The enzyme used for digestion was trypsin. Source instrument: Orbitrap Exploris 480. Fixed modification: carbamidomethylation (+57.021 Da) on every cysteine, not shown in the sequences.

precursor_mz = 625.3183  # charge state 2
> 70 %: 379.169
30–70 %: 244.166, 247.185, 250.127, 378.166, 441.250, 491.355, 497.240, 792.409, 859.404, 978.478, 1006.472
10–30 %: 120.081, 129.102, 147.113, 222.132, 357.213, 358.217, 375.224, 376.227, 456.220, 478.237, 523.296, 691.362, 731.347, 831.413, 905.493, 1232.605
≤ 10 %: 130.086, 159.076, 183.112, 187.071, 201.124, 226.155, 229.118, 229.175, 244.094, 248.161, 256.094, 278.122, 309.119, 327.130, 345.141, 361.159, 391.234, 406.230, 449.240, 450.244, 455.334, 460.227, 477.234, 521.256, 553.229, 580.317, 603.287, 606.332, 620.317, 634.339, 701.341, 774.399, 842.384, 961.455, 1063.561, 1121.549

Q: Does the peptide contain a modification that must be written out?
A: No, none to report.

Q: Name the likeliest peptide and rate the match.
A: RSPDFQQFPK - 99%

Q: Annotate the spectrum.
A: 147.113 is y1, 244.166 is y2, 391.234 is y3, 456.220 is b4, 603.287 is b5, 731.347 is b6, 859.404 is b7, 1006.472 is b8, 129.102 is y1-H2O, 130.086 is y1-NH3, 226.155 is y2-H2O, 842.384 is b7-NH3, 831.413 is a7, 978.478 is a8, 120.081 is Imm-F